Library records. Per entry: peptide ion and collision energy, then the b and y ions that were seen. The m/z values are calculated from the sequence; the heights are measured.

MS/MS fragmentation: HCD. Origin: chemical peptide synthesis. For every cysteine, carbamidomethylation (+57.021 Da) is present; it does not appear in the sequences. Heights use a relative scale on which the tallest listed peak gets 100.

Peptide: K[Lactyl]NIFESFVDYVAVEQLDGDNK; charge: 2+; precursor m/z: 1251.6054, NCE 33
147.113 <9> [y1]
261.156 <20> [y2]
315.166 <100> [b2]
428.250 <83> [b3]
433.204 <40> [y4]
548.231 <25> [y5]
575.319 <11> [b4]
661.315 <27> [y6]
704.361 <13> [b5]
789.374 <13> [y7]
918.416 <30> [y8]
1017.485 <21> [y9]
1037.530 <11> [b8]
1088.522 <39> [y10]
1187.590 <11> [y11]
1350.654 <17> [y12]
1465.681 <21> [y13]
1798.849 <17> [y16]

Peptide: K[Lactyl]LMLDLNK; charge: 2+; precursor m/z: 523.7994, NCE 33
147.113 <33> [y1]
261.156 <36> [y2]
314.207 <32> [b2]
374.240 <22> [y3]
445.248 <29> [b3]
489.267 <22> [y4]
602.351 <25> [y5]
673.359 <6> [b5]
733.391 <100> [y6]
786.443 <6> [b6]
846.475 <29> [y7]

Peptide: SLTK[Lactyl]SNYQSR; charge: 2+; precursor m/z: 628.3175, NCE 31
175.119 <47> [y1]
201.123 <84> [b2]
262.151 <9> [y2]
302.171 <32> [b3]
334.162 <1> [y5 2+]
352.185 <1> [b6 2+]
390.210 <14> [y3]
477.736 <11> [y7 2+]
502.287 <2> [b4]
528.259 <17> [y8 2+]
553.273 <17> [y4]
584.801 <1> [y9 2+]
589.319 <4> [b5]
667.316 <27> [y5]
754.348 <100> [y6]
954.464 <31> [y7]
1055.512 <46> [y8]
1081.516 <7> [b9]

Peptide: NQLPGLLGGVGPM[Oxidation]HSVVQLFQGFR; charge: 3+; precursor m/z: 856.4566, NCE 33
175.119 <33> [y1]
243.109 <100> [b2]
356.193 <47> [b3]
379.209 <3> [y3]
507.267 <4> [y4]
510.267 <4> [b5]
547.311 <4> [y9 2+]
654.336 <4> [y5]
767.420 <11> [y6]
781.401 <5> [y13 2+]
793.457 <17> [b8]
887.956 <4> [y16 2+]
895.478 <15> [y7]
916.467 <7> [y17 2+]
994.547 <14> [y8]
1093.615 <13> [y9]
1106.588 <26> [y21 2+]
1180.647 <20> [y10]
1317.706 <16> [y11]
1618.816 <4> [y14]

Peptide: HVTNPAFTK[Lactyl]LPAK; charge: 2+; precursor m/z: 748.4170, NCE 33
147.113 <33> [y1]
218.150 <10> [y2]
237.135 <100> [b2]
315.203 <88> [y3]
338.182 <11> [b3]
428.287 <14> [y4]
452.225 <20> [b4]
620.315 <5> [b6]
628.403 <8> [y5]
729.451 <12> [y6]
767.383 <9> [b7]
868.431 <8> [b8]
876.519 <7> [y7]
947.556 <5> [y8]
1044.609 <44> [y9]
1068.547 <16> [b9]
1158.652 <16> [y10]
1181.631 <26> [b10]
1259.699 <74> [y11]
1358.768 <12> [y12]

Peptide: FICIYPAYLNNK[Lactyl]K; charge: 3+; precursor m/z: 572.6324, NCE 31
147.113 <40> [y1]
261.160 <19> [b2]
344.703 <4> [y5 2+]
347.229 <32> [y2]
426.235 <10> [y6 2+]
461.272 <22> [y3]
510.280 <17> [y8 2+]
575.315 <92> [y4]
591.811 <6> [y9 2+]
688.399 <100> [y5]
794.391 <1> [b6]
851.462 <46> [y6]
922.499 <13> [y7]
1019.552 <21> [y8]
1182.615 <6> [y9]

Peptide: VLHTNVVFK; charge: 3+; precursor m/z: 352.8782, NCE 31
147.113 <100> [y1]
175.613 <1> [b3 2+]
197.128 <13> [y3 2+]
213.160 <1> [b2]
283.158 <5> [b5 2+]
294.181 <89> [y2]
332.692 <1> [b6 2+]
350.219 <6> [b3]
354.208 <2> [y6 2+]
382.227 <1> [b7 2+]
393.250 <45> [y3]
422.737 <48> [y7 2+]
451.266 <8> [b4]
479.279 <52> [y8 2+]
492.318 <15> [y4]
565.309 <47> [b5]
606.361 <7> [y5]
664.378 <35> [b6]
707.409 <34> [y6]
763.446 <1> [b7]
844.468 <1> [y7]

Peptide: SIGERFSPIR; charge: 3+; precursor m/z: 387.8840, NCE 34
175.119 <67> [y1]
201.123 <30> [b2]
258.145 <2> [b3]
288.203 <8> [y2]
385.256 <65> [y3]
388.232 <67> [y6 2+]
452.754 <100> [y7 2+]
619.356 <3> [y5]
775.457 <3> [y6]
904.500 <2> [y7]

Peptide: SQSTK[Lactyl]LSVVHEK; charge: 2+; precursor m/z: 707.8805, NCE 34
147.113 <16> [y1]
216.098 <100> [b2]
276.155 <16> [y2]
303.130 <19> [b3]
404.178 <4> [b4]
413.214 <81> [y3]
506.295 <5> [y8 2+]
512.283 <42> [y4]
600.335 <7> [y10 2+]
611.351 <17> [y5]
698.383 <81> [y6]
811.467 <73> [y7]
1011.583 <47> [y8]
1112.631 <43> [y9]
1199.663 <100> [y10]

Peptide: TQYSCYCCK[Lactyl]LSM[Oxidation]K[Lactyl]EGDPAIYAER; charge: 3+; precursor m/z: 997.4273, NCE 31
175.119 <53> [y1]
230.114 <32> [b2]
304.162 <5> [y2]
326.177 <14> [y5 2+]
375.199 <18> [y3]
393.177 <8> [b3]
410.222 <20> [y7 2+]
480.209 <4> [b4]
538.262 <44> [y4]
651.346 <7> [y5]
660.825 <3> [y11 2+]
722.383 <8> [y6]
734.343 <8> [y12 2+]
777.859 <10> [y13 2+]
819.436 <100> [y7]
991.484 <38> [y9]
1000.399 <7> [b14 2+]
1028.910 <1> [b15 2+]
1094.490 <6> [y17 2+]
1120.527 <28> [y10]
1320.643 <9> [y11]
1381.084 <5> [y21 2+]
1445.114 <1> [y22 2+]
1467.678 <4> [y12]
1554.710 <4> [y13]

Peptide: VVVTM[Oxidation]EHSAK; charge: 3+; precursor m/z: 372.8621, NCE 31
147.113 <60> [y1]
199.144 <91> [b2]
218.150 <13> [y2]
286.145 <5> [y5 2+]
298.213 <1> [b3]
305.182 <20> [y3]
359.663 <12> [y6 2+]
410.187 <89> [y7 2+]
442.241 <19> [y4]
459.721 <100> [y8 2+]
509.255 <24> [y9 2+]
571.283 <36> [y5]
718.319 <65> [y6]
819.367 <72> [y7]
918.435 <5> [y8]

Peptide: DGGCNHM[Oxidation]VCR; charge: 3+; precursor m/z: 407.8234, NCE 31
173.056 <50> [b2]
175.119 <100> [y1]
230.077 <17> [b3]
390.108 <16> [b4]
553.718 <95> [y9 2+]
581.253 <3> [y4]

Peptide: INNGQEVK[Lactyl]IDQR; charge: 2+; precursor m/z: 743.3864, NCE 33
175.119 <16> [y1]
228.134 <24> [b2]
303.178 <100> [y2]
342.177 <8> [b3]
399.199 <7> [b4]
415.740 <3> [y6 2+]
418.204 <30> [y3]
527.257 <3> [b5]
531.289 <29> [y4]
656.300 <2> [b6]
731.405 <73> [y5]
830.473 <47> [y6]
959.516 <57> [y7]
1087.574 <14> [y8]
1144.596 <43> [y9]
1258.639 <35> [y10]
1372.682 <6> [y11]

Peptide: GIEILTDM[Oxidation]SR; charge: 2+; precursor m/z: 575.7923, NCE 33
171.113 <100> [b2]
175.119 <26> [y1]
262.151 <7> [y2]
300.155 <77> [b3]
313.134 <3> [y5 2+]
369.676 <4> [y6 2+]
409.186 <17> [y3]
413.239 <16> [b4]
524.213 <27> [y4]
625.261 <86> [y5]
738.345 <91> [y6]
851.429 <41> [y7]
980.472 <24> [y8]